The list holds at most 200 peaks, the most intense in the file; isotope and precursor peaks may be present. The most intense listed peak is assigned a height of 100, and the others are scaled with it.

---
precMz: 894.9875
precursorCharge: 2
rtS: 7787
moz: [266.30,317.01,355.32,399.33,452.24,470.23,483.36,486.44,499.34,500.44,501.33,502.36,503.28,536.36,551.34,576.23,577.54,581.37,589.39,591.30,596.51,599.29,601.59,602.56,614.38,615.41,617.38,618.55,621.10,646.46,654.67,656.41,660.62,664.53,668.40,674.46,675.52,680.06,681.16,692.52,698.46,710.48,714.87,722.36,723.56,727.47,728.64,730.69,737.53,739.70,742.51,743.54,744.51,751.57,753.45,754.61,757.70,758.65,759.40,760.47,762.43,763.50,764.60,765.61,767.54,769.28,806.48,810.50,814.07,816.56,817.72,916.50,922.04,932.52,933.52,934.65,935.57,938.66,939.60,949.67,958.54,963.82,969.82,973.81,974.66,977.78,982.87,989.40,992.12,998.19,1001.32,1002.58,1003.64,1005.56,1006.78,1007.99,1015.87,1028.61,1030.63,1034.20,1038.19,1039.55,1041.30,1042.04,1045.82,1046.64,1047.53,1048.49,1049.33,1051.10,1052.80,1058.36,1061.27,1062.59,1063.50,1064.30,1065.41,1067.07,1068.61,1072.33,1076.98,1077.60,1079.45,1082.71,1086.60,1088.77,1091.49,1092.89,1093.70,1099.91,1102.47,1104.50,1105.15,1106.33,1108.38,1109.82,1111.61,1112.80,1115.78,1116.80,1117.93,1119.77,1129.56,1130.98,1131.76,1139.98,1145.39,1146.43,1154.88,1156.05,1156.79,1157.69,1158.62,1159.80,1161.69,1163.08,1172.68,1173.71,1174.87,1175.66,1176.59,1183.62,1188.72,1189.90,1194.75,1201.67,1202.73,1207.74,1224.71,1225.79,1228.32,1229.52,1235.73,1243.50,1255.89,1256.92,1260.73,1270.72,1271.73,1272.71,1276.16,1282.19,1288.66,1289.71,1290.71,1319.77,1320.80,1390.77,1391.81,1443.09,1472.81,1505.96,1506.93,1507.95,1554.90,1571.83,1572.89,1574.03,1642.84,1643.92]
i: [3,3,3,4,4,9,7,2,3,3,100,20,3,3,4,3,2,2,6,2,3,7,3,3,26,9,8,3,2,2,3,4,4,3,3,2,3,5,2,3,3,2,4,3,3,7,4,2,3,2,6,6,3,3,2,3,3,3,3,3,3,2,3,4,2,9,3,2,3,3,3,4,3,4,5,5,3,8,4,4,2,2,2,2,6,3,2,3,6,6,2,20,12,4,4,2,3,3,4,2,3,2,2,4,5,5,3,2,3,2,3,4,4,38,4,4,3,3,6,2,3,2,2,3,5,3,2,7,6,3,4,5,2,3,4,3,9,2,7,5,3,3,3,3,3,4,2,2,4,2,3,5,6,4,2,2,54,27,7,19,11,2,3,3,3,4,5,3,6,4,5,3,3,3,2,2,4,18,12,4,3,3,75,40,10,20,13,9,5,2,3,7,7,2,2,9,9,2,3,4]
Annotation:
- y5, 501.33
- y6 +L, 614.38
- y7 +L, 727.47
- y9 +M(ox)Q, 1002.58
- y11 +GL, 1172.68
- y12 +F, 1319.77
- y13 +A, 1390.77
- b5, 470.23
- b6 +F, 617.38
- b10, 1062.59
- b11 +L, 1175.66
- b12 +L, 1288.66
- b14 +PS, 1472.81
- b15 +V, 1571.83
- b16 +A, 1642.84
- y7-NH3, 710.48
- b5-H2O, 452.24
- b6-H2O, 599.29
- b7-H2O, 656.41
- b8-H2O, 769.28
- b12-H2O, 1270.72
- y5 isotope, 502.36
- y6 isotope, 615.41
- b6 isotope, 618.55
- y7 isotope, 728.64
- y9 isotope, 1003.64
- b10 isotope, 1063.50
- y11 isotope, 1173.71
- b11 isotope, 1176.59
- b12-H2O isotope, 1271.73
- b12 isotope, 1289.71
- y12 isotope, 1320.80
- y13 isotope, 1391.81
- b15 isotope, 1572.89
- b16 isotope, 1643.92
Peptide: SPVDAFGLM(ox)QLLPSVAK, probability 99%
Formula: C81H133N19O24S; Theoretical neutral mass: 1787.9492 Da; Cleavages seen: 10 of 16; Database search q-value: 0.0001; Observed mass: 1787.960 Da; Residues the ladder does not order: S1-D4, G7-L8, M9-Q10, P13-S14

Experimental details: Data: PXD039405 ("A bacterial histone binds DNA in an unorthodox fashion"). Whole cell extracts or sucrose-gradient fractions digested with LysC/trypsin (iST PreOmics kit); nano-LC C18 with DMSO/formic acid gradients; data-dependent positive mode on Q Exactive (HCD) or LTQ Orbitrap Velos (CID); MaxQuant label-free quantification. The sample: organism: Bdellovibrio bacteriovorus; material: cells; extract: sucrose gradient top fraction (soluble cytosolic proteins); method: LTQ Orbitrap Velos, CID, 120 min stepped gradient. The protease here was trypsin. Fragmented by CID. Fragment tolerance: 0.5 m/z.